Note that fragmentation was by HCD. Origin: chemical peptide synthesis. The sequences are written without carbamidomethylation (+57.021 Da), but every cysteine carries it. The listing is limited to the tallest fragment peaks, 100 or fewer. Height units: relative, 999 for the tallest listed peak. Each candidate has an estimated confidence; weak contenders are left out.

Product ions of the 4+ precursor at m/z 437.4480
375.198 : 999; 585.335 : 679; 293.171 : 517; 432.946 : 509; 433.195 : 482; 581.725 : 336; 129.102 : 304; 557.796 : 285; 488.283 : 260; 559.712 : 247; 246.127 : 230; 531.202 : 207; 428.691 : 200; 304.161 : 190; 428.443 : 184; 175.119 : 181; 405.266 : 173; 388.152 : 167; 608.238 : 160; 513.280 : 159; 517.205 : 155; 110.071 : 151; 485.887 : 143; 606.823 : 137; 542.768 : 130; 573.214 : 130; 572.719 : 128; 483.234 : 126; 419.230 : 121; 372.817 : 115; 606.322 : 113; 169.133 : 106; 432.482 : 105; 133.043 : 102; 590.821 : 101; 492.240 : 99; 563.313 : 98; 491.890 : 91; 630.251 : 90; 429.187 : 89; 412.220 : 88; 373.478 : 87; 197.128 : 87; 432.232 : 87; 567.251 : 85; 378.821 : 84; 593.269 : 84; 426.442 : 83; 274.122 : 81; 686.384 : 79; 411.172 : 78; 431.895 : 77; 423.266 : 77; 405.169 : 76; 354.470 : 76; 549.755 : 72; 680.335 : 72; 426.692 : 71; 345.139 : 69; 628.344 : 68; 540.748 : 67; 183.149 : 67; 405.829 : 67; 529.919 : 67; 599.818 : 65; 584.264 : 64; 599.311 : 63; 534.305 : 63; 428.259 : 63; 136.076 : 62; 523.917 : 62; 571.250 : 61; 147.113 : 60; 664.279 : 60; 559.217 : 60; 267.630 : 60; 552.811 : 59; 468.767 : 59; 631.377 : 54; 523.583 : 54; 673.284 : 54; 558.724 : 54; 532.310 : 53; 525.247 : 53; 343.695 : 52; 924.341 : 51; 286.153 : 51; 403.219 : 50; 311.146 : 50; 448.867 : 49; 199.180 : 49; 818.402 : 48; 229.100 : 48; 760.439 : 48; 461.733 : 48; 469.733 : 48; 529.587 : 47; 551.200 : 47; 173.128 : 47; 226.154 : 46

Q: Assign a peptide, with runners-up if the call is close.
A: CLKCSDCHTPLAER (0.99)

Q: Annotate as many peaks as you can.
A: [(175.119, "y_1 +R"), (304.161, "y_2 +E"), (375.198, "y_3 +A"), (488.283, "y_4 +L"), (585.335, "y_5 +P"), (293.171, "y_5++"), (686.384, "y_6 +T"), (343.695, "y_6++"), (412.220, "y_7++ +H"), (492.240, "y_8++ +C"), (549.755, "y_9++ +D"), (593.269, "y_10++ +S"), (673.284, "y_11++ +C"), (491.890, "y_12+++ +K"), (529.587, "y_13+++ +L"), (274.122, "b_2 +CL"), (924.341, "b_7"), (531.202, "b_8++ +H"), (354.470, "b_8+++"), (581.725, "b_9++ +T"), (388.152, "b_9+++"), (630.251, "b_10++ +P"), (286.153, "y_2-H2O"), (403.219, "y_7-H2O++"), (483.234, "y_8-H2O++"), (540.748, "y_9-H2O++"), (584.264, "y_10-H2O++"), (664.279, "y_11-H2O++"), (572.719, "b_9-H2O++"), (573.214, "b_9-NH3++"), (133.043, "a_1"), (246.127, "a_2"), (432.946, "p-H2O++++"), (433.195, "p-NH3++++"), (110.071, "imm H"), (529.919, "y_13+++ 13C")]

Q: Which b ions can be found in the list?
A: b2, b7, b8, b9 and b10.

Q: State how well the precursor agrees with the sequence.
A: -1.1 ppm, based on a calculated m/z of 437.4485.

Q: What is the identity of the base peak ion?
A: m/z 375.198 is labelled y_3, which refers to the last 3 residues (AER), charge 1+.